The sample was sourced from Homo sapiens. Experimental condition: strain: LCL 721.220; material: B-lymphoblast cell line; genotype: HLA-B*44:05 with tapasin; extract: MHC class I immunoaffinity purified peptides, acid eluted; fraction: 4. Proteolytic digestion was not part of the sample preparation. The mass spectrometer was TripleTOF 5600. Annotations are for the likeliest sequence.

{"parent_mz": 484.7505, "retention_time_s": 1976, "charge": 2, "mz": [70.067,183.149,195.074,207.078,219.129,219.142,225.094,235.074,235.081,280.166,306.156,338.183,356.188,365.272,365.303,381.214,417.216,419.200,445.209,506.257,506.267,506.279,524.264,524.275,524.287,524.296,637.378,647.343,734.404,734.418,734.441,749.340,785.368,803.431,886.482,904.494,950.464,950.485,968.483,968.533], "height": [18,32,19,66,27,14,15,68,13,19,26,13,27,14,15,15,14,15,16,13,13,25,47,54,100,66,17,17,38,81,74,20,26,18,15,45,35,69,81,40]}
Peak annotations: y_3 (356.188) | y_5 (524.287) | y_6 (637.378) | y_7 (734.418) | b_2 (235.074) | b_4 (445.209) | b_8²⁺ (419.200) | y_3-H2O (338.183) | y_5-H2O (506.267) | y_8-H2O (803.431) | b_4-CH4SO (381.214) | b_5-H2O (524.264) | a_2 (207.078) | a_4 (417.216) | prec (968.483) | internal PAH (306.156) | imm. P (70.067)
Call: M[+15.9949]SPIPAHSL 99%
Molecular formula: C42H69N11O13S
Calculated monoisotopic mass: 967.4797 Da
Precursor error: +7.0 ppm